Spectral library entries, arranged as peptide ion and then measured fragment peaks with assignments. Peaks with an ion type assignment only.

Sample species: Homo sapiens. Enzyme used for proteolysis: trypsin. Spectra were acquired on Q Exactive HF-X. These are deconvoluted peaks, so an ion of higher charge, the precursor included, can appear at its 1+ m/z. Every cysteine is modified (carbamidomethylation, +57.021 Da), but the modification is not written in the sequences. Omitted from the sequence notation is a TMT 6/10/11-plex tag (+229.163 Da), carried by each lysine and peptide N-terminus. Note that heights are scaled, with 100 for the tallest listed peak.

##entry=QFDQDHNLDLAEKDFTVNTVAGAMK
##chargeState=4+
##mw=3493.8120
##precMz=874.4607
ProductMz	relative abundance	assignment
1114.514	100	b7
706.413	97	y5
1342.625	89	b9
635.376	75	y4
110.071	71	imm H
230.171	69	intact tag
863.411	69	b5
376.276	60	y1
1000.470	58	b6
972.475	46	a6
620.325	42	b3
507.317	39	y2
2128.074	36	b14
2358.180	30	b16-H2O
1227.598	26	b8
1325.600	25	b9-NH3
578.354	20	y3
2376.193	19	b16
805.482	17	y6
1020.570	16	y8
2275.143	16	b15
358.229	16	b1
1455.709	14	b10
1086.519	14	a7
2013.047	12	b13
2111.056	12	b14-NH3
2589.305	11	b18
2247.151	9	a15
2457.251	9	b17-H2O
906.531	9	y7
1199.603	9	a8
252.110	8	HN internal
1526.747	8	b11
505.298	8	b2
1495.762	8	y23^2+
2672.337	8	b19-H2O
297.156	8	TVN-H2O internal
1097.493	8	b7-NH3
173.129	8	TV-CO internal
228.135	7	NL internal
2475.263	7	b17
673.372	7	AEKD internal
216.098	6	NT internal
198.088	5	NT-H2O internal
201.124	5	TV internal
1655.788	5	b12
548.755	5	b7-H2O^2+
120.081	5	imm F
225.099	5	DH-CO internal
2153.210	5	y16
315.167	5	TVN internal
2348.197	5	a16
1427.715	4	a10
2572.281	4	b18-NH3
1438.686	4	b10-NH3
104.053	4	imm M
2258.124	4	b15-NH3
330.235	4	a1
101.071	4	imm Q
662.810	4	b9-H2O^2+
602.338	4	y10-NH3^2+
480.221	4	DHNL internal
200.103	3	AGA internal
1996.026	3	b13-NH3
253.094	3	DH internal
200.140	3	NL-CO internal
$$$$
ID confidence: confident, 99%